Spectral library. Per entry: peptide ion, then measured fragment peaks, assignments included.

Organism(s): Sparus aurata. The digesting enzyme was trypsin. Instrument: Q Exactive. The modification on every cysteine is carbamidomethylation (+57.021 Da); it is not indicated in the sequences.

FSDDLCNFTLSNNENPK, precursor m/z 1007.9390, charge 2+
147.112 91 y1
157.133 105
175.118 95
199.107 123
207.112 106 a2
226.154 95 y2-H2O
235.106 146 b2
244.164 337 y2
275.080 96 int. CN
318.091 235 int. SDD
341.126 154
341.180 75 y3-NH3
358.206 173 y3
359.136 172
369.174 86
403.180 116
431.175 118 int. SDDL
442.174 203
460.184 195
465.159 330 b4
541.242 164
550.249 209 a5
559.253 130
578.243 94 b5
601.290 128 y5
662.343 200
706.318 104
715.332 178 y6
802.365 571 y7
915.449 375 y8
961.454 999
1016.496 516 y9
1124.516 473
1163.565 296 y10
1271.585 698
1277.608 286 y11
1370.654 152
1437.636 364 y12
1471.700 145
1472.704 147
Estimated confidence: 90%

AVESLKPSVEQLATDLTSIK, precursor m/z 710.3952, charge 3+
147.112 311 y1
159.091 999
171.112 599 b2
201.122 119 int. SL
226.117 157
229.117 179 int. VE
240.097 114 int. EQ-H2O
242.185 109 y2-H2O
258.107 105 int. EQ
260.195 124 y2
300.154 125 b3
327.144 138
347.227 165 y3
413.201 138 int. PSVE
448.274 159 y4
473.734 310
517.271 115
541.260 133 int. PSVEQ
561.358 193 y5
669.352 136
676.384 204 y6
721.350 252
724.359 169
732.399 155
777.431 623 y7
838.402 145
845.483 241
848.467 940 y8
869.469 123
870.460 115
876.443 114
892.433 182
911.516 133 b9
926.505 116
946.461 373
961.550 326 y9
998.511 187
1040.556 233 b10
1168.616 265 b11
1501.805 221 y14
Estimated confidence: 99%

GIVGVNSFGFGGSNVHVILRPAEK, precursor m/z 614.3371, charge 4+
171.112 439 b2
173.128 143
175.118 213
177.102 199
181.097 245
185.164 162
187.144 164
199.180 175
201.122 174
202.081 186 int. NS
207.112 199
215.138 152
249.159 193
270.180 119 b3
292.128 181 int. SFG
327.202 146 b4
444.243 178 y4
476.262 141
531.823 205 y9^2
646.370 133
661.329 172
710.405 221 y13^2
713.427 169 y6
738.914 943 y14^2
776.453 221
777.412 140
792.363 129
812.450 277 y15^2
826.511 411 y7
840.959 878 y16^2
841.461 999 y16^2 iso1
848.425 134
914.493 279 y17^2
921.403 139
925.579 363 y8
949.502 140 y18-NH3^2
958.007 181 y18^2
1015.030 136 y19^2
1062.637 380 y9
1179.687 186
Estimated confidence: 99%

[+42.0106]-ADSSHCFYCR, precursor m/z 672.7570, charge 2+
101.071 240
102.055 248
110.071 999 Imm-H
114.055 214 b1
120.080 471 Imm-F
129.102 708
130.085 213
136.075 522 Imm-Y
143.081 337
143.117 172
147.112 434
154.049 348
159.075 181
171.075 203
171.112 354
175.118 727 y1
183.112 243
191.084 263
201.122 518
211.106 169
216.097 362
219.079 397
229.081 254 b2
229.117 407
235.073 677
268.127 251
286.138 370
334.141 285
470.245 170
471.686 334 y6^2
567.798 168
645.276 270 y4
709.294 185
774.407 319
805.306 648 y5
845.442 362
891.428 200
903.447 210
939.398 175
942.364 246 y6
Estimated confidence: 99%